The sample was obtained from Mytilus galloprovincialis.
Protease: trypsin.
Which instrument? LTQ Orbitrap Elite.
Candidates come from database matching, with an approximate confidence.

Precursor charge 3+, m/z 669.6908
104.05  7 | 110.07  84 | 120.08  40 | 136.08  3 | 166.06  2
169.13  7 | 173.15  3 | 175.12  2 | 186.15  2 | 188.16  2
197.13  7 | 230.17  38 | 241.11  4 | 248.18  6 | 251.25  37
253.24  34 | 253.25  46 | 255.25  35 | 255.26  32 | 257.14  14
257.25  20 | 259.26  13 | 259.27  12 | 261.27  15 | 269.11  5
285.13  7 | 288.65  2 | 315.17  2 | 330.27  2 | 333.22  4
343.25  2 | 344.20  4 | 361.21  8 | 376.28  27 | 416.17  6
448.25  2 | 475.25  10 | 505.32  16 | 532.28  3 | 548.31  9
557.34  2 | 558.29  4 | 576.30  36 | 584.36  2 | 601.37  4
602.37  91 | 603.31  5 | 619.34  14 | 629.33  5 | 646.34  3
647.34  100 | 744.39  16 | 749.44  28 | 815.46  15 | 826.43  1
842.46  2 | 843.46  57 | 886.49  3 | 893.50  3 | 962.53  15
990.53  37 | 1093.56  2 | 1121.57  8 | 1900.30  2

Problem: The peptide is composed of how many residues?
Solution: 13 residues.

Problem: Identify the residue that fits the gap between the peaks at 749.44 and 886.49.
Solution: They sit 137.05 apart, and that matches histidine (H) (residue mass 137.06).

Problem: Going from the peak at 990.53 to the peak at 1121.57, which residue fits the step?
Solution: For a gap of 131.04, the match is methionine (M), with residue mass 131.04.

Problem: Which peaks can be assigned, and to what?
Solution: 376.28 = y1 +K(tmt); 505.32 = y2 +E; 602.37 = y3 +P; 749.44 = y4 +F; 886.49 = y5 +H; 361.21 = b1 +(tmt)-M; 475.25 = b2 +N; 576.30 = b3 +T; 647.34 = b4 +A; 744.39 = b5 +P; 843.46 = b6 +V; 990.53 = b7 +F; 1121.57 = b8 +M; 584.36 = y3-H2O; 558.29 = b3-H2O; 629.33 = b4-H2O; 826.43 = b6-NH3; 333.22 = a1; 548.31 = a3; 619.34 = a4; 815.46 = a6; 962.53 = a7; 169.13 = internal PV-CO; 197.13 = internal PV; 241.11 = internal MH-CO; 257.14 = internal HF-CO; 269.11 = internal MH; 285.13 = internal HF; 344.20 = internal PVF; 416.17 = internal FMH; 104.05 = imm(M); 110.07 = imm(H); 120.08 = imm(F); 230.17 = whole tag

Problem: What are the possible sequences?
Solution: (tmt)-MNTAPVFMHFPEK(tmt)
Conf.: 99%

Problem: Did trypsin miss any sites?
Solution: None present.